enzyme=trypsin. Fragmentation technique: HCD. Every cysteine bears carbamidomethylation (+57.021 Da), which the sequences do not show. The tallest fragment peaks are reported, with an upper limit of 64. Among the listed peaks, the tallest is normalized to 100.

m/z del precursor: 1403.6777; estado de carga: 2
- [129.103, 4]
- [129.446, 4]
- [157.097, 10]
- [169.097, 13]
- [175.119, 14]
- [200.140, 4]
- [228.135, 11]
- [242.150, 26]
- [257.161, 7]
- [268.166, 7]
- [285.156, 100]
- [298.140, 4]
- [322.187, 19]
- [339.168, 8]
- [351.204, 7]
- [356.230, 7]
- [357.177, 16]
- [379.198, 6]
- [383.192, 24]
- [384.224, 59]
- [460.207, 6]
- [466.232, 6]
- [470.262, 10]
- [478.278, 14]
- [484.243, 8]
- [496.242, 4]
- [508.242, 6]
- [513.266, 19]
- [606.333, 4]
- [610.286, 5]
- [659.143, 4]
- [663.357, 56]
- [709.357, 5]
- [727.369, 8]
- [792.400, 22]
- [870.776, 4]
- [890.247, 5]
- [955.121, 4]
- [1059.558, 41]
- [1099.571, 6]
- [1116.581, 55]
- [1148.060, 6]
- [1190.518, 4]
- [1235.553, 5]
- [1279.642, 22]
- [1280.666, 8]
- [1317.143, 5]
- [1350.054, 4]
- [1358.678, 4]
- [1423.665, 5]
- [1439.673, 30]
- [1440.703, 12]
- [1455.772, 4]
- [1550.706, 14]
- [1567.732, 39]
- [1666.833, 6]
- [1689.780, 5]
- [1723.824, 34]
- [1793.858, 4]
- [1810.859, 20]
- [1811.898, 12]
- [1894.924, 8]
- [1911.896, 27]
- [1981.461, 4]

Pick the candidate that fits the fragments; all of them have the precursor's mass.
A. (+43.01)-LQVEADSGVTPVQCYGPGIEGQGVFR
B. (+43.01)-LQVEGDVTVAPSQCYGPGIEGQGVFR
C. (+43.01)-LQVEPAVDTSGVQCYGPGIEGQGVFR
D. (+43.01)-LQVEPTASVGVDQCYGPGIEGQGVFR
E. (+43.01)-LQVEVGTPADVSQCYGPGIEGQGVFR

The answer is C, (+43.01)-LQVEPAVDTSGVQCYGPGIEGQGVFR.

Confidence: 99%
Fragment annotation:
175.119 → y1
322.187 → y2
478.278 → y4
606.333 → y5
663.357 → y6
792.400 → y7
1059.558 → y10
1116.581 → y11
1279.642 → y12
1439.673 → y13
1567.732 → y14
1723.824 → y16
1810.859 → y17
1911.896 → y18
157.097 → b1
285.156 → b2
384.224 → b3
513.266 → b4
1550.706 → y14-17
496.242 → b4-17
129.103 → a1
257.161 → a2
356.230 → a3
169.097 → int PA
200.140 → int QV-28
228.135 → int QV
268.166 → int PAV
298.140 → int EPA
339.168 → int QVE-18
357.177 → int QVE
383.192 → int PAVD
484.243 → int PAVDT